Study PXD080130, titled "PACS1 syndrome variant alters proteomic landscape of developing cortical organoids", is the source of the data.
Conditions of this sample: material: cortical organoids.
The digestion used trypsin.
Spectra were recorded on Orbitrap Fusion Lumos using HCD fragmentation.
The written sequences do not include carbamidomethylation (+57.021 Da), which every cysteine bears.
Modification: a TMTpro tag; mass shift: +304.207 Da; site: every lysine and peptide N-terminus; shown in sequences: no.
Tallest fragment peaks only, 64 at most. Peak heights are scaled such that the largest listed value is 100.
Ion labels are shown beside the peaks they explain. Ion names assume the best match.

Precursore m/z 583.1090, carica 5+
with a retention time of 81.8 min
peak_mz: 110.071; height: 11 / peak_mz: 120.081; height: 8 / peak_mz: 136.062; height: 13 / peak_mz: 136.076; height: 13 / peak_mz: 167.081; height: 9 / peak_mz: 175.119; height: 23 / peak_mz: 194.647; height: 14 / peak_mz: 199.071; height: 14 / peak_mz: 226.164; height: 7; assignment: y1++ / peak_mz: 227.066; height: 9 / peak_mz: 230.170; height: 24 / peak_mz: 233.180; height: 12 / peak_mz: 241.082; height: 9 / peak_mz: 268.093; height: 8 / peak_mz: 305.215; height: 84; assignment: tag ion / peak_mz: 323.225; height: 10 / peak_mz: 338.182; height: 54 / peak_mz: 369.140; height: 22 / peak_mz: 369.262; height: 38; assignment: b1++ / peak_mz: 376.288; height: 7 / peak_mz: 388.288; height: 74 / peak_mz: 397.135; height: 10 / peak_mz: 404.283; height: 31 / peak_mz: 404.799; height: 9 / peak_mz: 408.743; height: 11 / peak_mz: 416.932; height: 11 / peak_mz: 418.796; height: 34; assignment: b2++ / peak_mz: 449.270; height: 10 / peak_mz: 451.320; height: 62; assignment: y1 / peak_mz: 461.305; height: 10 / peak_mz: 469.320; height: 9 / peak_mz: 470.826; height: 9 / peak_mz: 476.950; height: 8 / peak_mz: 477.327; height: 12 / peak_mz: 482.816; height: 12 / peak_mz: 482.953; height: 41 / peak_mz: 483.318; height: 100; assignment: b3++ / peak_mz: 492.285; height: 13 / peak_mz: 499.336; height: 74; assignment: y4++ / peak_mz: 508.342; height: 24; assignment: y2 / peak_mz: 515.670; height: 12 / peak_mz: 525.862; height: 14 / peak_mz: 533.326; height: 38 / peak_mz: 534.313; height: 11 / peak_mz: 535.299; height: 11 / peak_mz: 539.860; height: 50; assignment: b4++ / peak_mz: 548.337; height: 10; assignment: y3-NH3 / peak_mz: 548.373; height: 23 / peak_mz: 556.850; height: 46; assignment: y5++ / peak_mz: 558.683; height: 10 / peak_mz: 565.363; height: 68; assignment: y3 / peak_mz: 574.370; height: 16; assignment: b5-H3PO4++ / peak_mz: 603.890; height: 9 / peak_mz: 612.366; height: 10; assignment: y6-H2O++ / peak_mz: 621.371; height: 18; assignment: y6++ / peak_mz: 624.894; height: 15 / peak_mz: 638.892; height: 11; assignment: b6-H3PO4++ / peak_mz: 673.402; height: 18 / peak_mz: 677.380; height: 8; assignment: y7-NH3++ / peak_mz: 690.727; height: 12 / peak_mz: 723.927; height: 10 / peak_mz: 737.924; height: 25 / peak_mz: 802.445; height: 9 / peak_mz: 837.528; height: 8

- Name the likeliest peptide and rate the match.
  1) KVELS[Phospho]ES[Phospho]EEDKGGK	99%

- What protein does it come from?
  Serine/arginine repetitive matrix protein 1 (SRRM1, Q8IYB3), residues 459 to 472.